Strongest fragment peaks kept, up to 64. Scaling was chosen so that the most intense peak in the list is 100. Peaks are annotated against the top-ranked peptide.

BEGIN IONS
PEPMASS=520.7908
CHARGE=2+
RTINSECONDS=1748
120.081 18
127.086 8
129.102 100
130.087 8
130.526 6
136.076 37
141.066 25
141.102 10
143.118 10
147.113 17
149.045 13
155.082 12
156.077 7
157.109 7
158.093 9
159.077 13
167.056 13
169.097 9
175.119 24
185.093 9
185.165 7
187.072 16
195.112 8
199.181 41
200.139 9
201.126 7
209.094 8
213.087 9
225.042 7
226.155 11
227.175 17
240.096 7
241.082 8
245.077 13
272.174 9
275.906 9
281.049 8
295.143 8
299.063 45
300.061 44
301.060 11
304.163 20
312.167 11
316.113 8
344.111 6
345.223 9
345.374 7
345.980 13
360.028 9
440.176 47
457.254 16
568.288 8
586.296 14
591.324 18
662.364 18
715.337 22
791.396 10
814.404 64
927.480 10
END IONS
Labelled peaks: 175.119 y1 +R; 272.174 y2 +P; 457.254 y4 +QG; 586.296 y5 +E; 715.337 y6 +E; 814.404 y7 +V; 927.480 y8 +I; 227.175 b2 +II; 157.109 y1-H2O; 158.093 y1-NH3; 312.167 y3-NH3; 568.288 y5-H2O; 199.181 a2
Candidate: IIVEEQGPR
Confidence: 99%
Chemical formula: C45H77N13O15; Theoretical neutral mass: 1039.5662 Da; Explained intensity: 26%; Bonds covered: 7 of 8; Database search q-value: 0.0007

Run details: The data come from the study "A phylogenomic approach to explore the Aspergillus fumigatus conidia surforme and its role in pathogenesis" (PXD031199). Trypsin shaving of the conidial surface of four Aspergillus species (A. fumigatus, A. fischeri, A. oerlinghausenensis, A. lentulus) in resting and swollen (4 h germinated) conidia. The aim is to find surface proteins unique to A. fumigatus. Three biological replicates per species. Sample conditions: material: conidial surface peptides (trypsin shaving); medium: potato dextrose agar. The enzyme used for digestion was trypsin. Run on Q Exactive HF.